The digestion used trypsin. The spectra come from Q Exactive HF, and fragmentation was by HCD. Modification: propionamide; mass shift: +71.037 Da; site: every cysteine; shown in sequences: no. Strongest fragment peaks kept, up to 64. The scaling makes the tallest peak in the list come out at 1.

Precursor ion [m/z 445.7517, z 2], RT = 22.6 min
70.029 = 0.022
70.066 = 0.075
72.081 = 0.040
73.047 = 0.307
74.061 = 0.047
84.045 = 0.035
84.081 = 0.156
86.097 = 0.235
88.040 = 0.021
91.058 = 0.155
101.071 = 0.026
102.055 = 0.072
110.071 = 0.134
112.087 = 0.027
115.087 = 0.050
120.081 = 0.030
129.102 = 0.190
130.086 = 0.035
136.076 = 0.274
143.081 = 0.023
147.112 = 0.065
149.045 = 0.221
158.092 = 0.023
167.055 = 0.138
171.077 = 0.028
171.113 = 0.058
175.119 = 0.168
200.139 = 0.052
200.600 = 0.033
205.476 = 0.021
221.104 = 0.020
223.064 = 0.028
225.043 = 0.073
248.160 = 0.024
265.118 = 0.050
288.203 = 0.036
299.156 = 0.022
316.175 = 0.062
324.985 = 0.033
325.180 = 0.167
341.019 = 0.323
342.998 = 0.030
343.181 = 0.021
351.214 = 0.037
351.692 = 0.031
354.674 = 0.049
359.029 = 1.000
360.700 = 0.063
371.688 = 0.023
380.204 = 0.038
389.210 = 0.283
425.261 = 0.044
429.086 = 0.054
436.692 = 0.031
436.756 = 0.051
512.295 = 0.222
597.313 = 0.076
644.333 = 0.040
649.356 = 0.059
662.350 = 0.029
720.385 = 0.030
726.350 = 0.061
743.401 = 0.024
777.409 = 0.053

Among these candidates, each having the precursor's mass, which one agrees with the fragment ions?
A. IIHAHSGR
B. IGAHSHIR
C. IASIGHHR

Choice B, IGAHSHIR. How many b and y ions does each candidate match? 3 for A, 11 for B and 3 for C.

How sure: 0.99
Identified fragments: y1 = 175.119; y2 = 288.203; y3 = 425.261; y4 = 512.295; y5 = 649.356; y5(2+) = 325.180; y6 = 720.385; y6(2+) = 360.700; y7 = 777.409; y7(2+) = 389.210; b2 = 171.113; y1-17 = 158.092; y5-18(2+) = 316.175; y6-18(2+) = 351.692; y7-18(2+) = 380.204; L/I immonium = 86.097; H immonium = 110.071; R-17 immonium = 112.087